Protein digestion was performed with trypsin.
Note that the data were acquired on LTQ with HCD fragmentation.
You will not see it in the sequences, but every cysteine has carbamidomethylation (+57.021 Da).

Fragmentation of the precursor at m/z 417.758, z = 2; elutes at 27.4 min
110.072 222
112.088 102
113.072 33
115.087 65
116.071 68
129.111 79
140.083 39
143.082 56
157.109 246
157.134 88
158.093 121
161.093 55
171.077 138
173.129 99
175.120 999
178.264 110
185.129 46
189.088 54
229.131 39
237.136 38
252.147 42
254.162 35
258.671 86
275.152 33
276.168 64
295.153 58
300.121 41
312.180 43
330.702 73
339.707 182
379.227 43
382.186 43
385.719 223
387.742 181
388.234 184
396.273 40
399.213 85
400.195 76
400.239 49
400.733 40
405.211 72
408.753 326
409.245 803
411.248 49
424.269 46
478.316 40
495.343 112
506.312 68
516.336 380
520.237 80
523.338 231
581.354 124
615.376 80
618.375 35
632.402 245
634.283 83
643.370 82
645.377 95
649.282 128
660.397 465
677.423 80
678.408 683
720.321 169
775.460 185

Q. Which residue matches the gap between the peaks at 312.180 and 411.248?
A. The gap comes to 99.068. The residue that fits is valine (V), residue mass 99.068.

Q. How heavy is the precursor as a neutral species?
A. 833.501 Da = 2 × (m/z − 1.00728).

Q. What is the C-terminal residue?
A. The residue is arginine (R).

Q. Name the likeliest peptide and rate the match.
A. RPGIVHR
Assignment confidence: 0.99

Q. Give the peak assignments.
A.
175.120 → y1
409.245 → precursor-NH3++
678.408 → y6
660.397 → b6
408.753 → precursor-H2O++
157.109 → y1-H2O
632.402 → a6
523.338 → b5
110.072 → immonium H
339.707 → y6++
581.354 → y5
158.093 → y1-NH3
495.343 → a5
112.088 → immonium R-NH3
643.370 → b6-NH3
330.702 → b6++
506.312 → b5-NH3
295.153 → y2-NH3
411.248 → y3
424.269 → b4
312.180 → y2
396.273 → a4
237.136 → b2-NH3
254.162 → b2